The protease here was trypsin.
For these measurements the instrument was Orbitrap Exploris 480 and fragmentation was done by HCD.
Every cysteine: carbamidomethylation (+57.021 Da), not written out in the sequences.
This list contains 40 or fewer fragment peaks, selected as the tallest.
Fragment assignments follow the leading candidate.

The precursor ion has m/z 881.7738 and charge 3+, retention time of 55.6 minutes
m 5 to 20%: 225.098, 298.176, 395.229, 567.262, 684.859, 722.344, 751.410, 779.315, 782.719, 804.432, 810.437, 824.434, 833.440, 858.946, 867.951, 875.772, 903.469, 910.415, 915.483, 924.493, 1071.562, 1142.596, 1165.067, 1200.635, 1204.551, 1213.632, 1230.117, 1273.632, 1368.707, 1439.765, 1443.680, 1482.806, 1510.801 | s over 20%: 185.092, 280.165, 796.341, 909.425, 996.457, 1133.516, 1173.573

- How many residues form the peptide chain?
  Peptide length = 25 residues.

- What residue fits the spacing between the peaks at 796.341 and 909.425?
  The difference is 113.084, which corresponds to leucine or isoleucine (L/I), residue mass 113.084.

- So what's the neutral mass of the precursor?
  Evaluating 3 × (m/z − 1.00728) gives 2642.300 Da.

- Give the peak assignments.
  796.341 y6 | 909.425 y7 +I | 996.457 y8 +S | 1133.516 y9 +H | 567.262 y9++ | 1204.551 y10 +A | 1443.680 y13 +PAA | 722.344 y13++ | 1173.573 y22++ | 782.719 y22+++ | 1230.117 y23++ +L | 1273.632 y24++ +S | 185.092 b2 +PS | 298.176 b3 +L | 395.229 b4 +P | 751.410 b7 +AER | 1200.635 b12 | 1439.765 b15 +PAA | 1510.801 b16 +A | 824.434 b17++ +H | 867.951 b18++ +S | 924.493 b19++ +I | 779.315 y6-NH3 | 1165.067 y22-NH3++ | 280.165 b3-H2O | 858.946 b18-H2O++ | 915.483 b19-H2O++ | 1482.806 a16 | 875.772 p-H2O+++ | 225.098 internal-HS

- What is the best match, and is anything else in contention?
  PSLPAERPGPPTPAAAHSIPYNSCR - very strong, 99%